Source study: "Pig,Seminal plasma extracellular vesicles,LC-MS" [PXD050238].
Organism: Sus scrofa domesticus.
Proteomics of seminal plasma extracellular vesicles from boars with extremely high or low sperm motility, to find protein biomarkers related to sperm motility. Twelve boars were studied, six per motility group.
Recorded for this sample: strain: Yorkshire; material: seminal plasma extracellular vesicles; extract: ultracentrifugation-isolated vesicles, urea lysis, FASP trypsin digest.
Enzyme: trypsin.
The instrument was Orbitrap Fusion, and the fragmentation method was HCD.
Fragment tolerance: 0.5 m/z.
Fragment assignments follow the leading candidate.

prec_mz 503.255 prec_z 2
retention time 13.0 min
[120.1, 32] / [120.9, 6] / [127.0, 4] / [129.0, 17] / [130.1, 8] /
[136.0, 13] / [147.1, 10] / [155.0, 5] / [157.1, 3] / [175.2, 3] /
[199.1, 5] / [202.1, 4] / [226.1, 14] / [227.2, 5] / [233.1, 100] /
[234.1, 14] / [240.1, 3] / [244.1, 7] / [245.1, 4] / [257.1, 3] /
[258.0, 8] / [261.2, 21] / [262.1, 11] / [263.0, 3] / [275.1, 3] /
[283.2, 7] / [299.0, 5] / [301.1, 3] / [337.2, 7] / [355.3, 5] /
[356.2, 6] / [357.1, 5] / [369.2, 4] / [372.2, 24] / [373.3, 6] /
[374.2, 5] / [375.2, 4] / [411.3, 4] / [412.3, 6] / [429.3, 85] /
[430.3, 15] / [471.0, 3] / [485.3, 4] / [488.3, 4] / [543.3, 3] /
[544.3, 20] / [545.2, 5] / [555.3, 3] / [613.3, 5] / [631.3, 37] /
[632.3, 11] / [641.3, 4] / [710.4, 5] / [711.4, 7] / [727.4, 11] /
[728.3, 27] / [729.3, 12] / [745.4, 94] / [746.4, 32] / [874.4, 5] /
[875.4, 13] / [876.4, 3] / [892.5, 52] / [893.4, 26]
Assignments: 233.1 (a2+) | 745.4 (y7+) | 429.3 (y4+) | 892.5 (y8+) | 631.3 (y6+) | 120.1 (imm(F)) | 746.4 (y7+ M+1) | 728.3 (y7-NH3+) | 893.4 (y8+ M+1) | 372.2 (y3+) | 261.2 (b2+) | 544.3 (y5+) | 129.0 (y1-H2O+) | 430.3 (y4+ M+1) | 875.4 (y8-NH3+) | 729.3 (y7-NH3+ M+1) | 727.4 (y7-H2O+) | 632.3 (y6+ M+1) | 147.1 (y1+) | 613.3 (y6-H2O+) | 874.4 (y8-H2O+) | 355.3 (y3-NH3+) | 545.2 (y5+ M+1) | 375.2 (b3+) | 411.3 (y4-H2O+) | 876.4 (y8-NH3+ M+1) | 275.1 (y2+) | 257.1 (y2-H2O+)
Rank 1: IFNSDGPQK
Confidence in the match: near certain, 99%
Modified residues: none
Theoretical neutral mass: 1004.4927 Da
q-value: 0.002
Order not shown by the fragments: none